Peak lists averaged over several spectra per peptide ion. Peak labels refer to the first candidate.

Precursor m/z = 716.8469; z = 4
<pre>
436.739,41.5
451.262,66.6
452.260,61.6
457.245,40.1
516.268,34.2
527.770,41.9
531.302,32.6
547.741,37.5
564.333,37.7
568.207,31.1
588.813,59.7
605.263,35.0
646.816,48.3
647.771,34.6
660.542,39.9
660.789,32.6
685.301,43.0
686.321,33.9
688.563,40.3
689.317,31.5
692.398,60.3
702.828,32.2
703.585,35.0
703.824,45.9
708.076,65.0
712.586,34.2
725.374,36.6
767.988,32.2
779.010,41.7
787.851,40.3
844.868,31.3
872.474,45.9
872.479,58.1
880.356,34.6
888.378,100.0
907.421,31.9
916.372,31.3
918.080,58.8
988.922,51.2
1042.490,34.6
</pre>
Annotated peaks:
436.739: b8-H2O++
451.262: b4
564.333: b5
588.813: b11++
686.321: y13++
688.563: y26++++
692.398: b6
703.824: b13++
712.586: precursor-NH3++++
844.868: y16++
872.479: b8-H2O
888.378: y17++
Assignment: ILSHIQPTQASDDSSKDEGDHAAVTNK (high, 90%)
Elemental formula: C118H190N36O47
Theoretical neutral mass: 2863.3584 Da
Explained intensity: 35%
Bonds covered: 8 of 26

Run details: The biological source of the sample is Zea mays. The spectra were recorded with CID fragmentation.